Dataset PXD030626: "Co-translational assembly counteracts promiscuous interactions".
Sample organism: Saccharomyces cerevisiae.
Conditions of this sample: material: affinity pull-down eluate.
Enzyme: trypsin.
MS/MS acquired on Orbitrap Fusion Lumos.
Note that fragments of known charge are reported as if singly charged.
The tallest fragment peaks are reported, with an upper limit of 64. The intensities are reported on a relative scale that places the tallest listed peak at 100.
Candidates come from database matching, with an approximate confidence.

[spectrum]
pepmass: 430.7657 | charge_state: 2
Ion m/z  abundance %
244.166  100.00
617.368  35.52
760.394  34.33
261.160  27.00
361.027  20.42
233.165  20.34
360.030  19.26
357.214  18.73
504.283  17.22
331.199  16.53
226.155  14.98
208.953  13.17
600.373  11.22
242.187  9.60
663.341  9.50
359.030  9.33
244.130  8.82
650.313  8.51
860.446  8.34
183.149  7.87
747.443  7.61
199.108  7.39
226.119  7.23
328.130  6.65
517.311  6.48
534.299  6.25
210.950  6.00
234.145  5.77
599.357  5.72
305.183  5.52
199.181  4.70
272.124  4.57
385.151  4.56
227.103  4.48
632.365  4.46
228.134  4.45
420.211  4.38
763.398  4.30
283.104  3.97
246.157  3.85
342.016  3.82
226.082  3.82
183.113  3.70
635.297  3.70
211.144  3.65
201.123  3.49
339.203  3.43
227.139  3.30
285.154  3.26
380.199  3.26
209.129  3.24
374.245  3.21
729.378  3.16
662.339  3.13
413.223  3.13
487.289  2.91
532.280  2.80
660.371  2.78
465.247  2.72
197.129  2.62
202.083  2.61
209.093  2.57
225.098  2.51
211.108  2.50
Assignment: IFIKDPK
Confidence: 0.98
Runners-up: none in contention
Theoretical neutral mass: 859.5167 Da
Error: +0.1 ppm
Intensity explained: 45%
Bond coverage: 4 of 6
From protein: Nucleoporin NUP188 (NUP188, P52593)
Residues: 1032-1038
Neutral mass: 859.517 Da
Order taken from the database: K4-D5, P6-K7
Interpreted peaks:
y2	244.17
b5	617.37
b2	261.16
a2	233.17
int IKD	357.21
int FIKD	504.28
y2-H2O	226.16
y5	600.37
y6	747.44
b5-H2O	599.36
y2-NH3	227.14
b3	374.25
y4	487.29